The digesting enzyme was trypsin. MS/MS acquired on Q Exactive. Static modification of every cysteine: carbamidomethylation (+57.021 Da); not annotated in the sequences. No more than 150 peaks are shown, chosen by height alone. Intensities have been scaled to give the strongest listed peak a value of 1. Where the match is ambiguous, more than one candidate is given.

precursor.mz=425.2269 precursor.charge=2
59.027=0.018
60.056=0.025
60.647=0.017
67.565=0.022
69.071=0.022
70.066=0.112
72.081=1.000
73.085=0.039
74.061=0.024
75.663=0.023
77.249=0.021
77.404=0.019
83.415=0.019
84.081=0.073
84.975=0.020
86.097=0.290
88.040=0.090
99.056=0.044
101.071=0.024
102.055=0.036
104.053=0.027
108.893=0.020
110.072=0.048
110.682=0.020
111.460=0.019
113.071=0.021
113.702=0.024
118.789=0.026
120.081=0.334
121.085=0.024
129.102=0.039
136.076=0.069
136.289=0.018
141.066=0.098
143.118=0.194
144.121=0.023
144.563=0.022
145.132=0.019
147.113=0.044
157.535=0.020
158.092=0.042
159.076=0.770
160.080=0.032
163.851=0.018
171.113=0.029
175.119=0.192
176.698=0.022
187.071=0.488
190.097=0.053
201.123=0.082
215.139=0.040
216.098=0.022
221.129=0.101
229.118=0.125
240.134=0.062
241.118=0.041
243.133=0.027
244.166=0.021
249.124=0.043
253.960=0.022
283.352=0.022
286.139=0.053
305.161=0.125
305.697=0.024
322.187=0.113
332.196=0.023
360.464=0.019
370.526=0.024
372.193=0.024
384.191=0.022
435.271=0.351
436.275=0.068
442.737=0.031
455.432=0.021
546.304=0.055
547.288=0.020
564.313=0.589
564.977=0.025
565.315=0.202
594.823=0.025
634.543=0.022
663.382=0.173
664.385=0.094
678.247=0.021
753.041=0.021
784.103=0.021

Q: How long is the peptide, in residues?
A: A total of 7 residues.

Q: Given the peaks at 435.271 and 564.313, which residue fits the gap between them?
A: Observed difference: 129.042. Matching residue: glutamate (E). Residue mass: 129.043.

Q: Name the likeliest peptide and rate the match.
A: DAVELFR (prob. 99%)

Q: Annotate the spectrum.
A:
ion	m/z
y1+	175.12
y2+	322.19
y3+	435.27
y4+	564.31
y5+	663.38
y5++	332.20
b2+	187.07
b3+	286.14
y1-NH3+	158.09
y2-NH3+	305.16
y4-H2O+	546.30
y4-NH3+	547.29
a1+	88.04
a2+	159.08
AV-CO internal	143.12
AV internal	171.11
VE-CO internal	201.12
EL-CO internal	215.14
VE internal	229.12
EL internal	243.13
V immonium	72.08
L/I immonium	86.10
E immonium	102.06
F immonium	120.08
V immonium isotope	73.09
F immonium isotope	121.09
AV-CO internal isotope	144.12
a2+ isotope	160.08
y3+ isotope	436.28
y4+ isotope	565.32
y5+ isotope	664.39